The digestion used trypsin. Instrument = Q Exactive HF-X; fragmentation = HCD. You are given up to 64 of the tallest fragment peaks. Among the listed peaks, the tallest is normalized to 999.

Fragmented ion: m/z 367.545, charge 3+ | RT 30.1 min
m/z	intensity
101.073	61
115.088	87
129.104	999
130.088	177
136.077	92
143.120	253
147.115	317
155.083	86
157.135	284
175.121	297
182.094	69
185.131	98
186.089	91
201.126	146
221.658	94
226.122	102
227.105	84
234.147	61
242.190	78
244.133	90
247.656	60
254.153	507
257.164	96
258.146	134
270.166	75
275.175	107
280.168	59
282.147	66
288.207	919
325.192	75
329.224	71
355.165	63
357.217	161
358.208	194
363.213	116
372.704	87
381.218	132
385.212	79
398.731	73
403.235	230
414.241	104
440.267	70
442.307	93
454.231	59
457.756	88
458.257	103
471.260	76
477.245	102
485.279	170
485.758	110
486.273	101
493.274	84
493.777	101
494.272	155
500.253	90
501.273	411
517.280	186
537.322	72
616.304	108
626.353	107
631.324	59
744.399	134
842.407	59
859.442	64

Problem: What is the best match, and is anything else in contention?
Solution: IKDINNDLR
Confidence: 99%
Could also be: -

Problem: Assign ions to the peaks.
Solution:
175.121  y1
242.190  b2
288.207  y2
329.224  a3
357.217  b3
403.235  y3
471.260  internal-KDIN
485.758  y8-NH3++
494.272  y8++
500.253  y4-NH3
517.280  y4
631.324  y5
842.407  y7-NH3
859.442  y7

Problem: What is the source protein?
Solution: Arginine repressor (argR, A0ABS7V3V0, Leuconostoc gelidum), residues 54 to 62; the same sequence is also encoded elsewhere (other genes: 1).

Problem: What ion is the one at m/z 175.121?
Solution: m/z 175.121 is identified as y1, representing the last residue (R), charge 1+.

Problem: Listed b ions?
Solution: b2 and b3.

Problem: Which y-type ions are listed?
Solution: y1, y2, y3, y4, y5, y7 and y8.